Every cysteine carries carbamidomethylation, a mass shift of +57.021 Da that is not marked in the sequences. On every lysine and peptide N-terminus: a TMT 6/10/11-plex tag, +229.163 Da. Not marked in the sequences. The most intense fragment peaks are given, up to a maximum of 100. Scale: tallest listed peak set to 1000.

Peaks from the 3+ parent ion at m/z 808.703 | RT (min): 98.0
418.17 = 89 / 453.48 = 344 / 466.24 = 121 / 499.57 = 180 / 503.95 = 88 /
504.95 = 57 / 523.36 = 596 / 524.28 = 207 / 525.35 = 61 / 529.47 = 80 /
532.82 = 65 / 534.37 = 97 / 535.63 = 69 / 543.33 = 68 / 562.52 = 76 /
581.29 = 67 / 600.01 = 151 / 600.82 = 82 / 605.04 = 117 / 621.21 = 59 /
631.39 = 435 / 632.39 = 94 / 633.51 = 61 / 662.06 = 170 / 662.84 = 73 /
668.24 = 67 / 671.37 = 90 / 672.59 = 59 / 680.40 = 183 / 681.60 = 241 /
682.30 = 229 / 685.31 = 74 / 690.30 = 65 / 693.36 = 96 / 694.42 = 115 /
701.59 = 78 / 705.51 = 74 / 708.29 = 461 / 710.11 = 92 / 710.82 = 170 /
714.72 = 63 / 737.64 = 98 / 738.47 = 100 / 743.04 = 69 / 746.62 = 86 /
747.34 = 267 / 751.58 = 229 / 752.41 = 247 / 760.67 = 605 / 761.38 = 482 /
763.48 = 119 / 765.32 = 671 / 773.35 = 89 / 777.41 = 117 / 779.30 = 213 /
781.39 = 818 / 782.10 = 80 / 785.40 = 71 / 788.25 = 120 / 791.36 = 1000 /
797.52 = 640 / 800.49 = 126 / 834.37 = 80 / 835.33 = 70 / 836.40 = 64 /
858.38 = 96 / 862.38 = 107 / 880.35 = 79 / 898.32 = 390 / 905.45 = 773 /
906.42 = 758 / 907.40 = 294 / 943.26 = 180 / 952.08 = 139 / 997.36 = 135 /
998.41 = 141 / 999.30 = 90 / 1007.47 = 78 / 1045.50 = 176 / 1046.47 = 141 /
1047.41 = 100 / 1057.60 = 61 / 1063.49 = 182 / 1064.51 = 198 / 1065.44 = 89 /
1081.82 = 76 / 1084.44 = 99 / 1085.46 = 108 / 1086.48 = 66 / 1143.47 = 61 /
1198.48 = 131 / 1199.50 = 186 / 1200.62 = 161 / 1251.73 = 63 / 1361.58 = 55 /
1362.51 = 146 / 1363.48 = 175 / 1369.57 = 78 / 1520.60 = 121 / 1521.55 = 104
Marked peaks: 466.24 y4 | 523.36 y5 +G | 693.36 y7 +GL | 905.45 y9 +PD | 453.48 y9^2+ | 503.95 y10^2+ +T | 1063.49 y11 +G | 418.17 b2 +MG | 834.37 b6 | 997.36 b7 +Y | 1084.44 b8 +S | 1198.48 b10 +GG | 1361.58 b11 +Y | 681.60 b11^2+ | 710.11 b12^2+ +G | 760.67 b13^2+ +T | 791.36 y8-NH3 | 705.51 y15-H2O^2+ | 524.28 y5 isotope
Plausible peptides: {"MGMGNNYSGGYGTPDGLGGYGR(+14.02)": "good, 85%"}
Formula: C100[13C]4H155N28[15N]O34S2
Calculated monoisotopic mass: 2423.0837 Da
Intensity explained: 28%
Cleavages seen: 11 of 21
Protein match: Heterogeneous nuclear ribonucleoprotein H3 (HNRNPH3, P31942)
Protein's organism: Homo sapiens
Neutral mass: 2423.087 Da

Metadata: The analysed material came from Homo sapiens. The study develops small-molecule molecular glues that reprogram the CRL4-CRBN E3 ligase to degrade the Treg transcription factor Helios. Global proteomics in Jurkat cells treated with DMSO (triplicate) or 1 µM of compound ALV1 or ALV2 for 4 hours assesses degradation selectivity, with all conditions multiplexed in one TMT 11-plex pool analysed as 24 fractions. Experimental condition: run type: fraction series; strain: Jurkat; material: cells; health: T-cell acute lymphoblastic leukemia cell line; time: 4 hours; tmt channels: vehicle (DMSO) x3, ALV1 1 µM, ALV2 1 µM; fraction: 5. The digestion used trypsin. The fragmentation method was CID, and the measurements were made on Orbitrap Fusion Lumos. The fragment scans are low resolution (about ±0.5 m/z).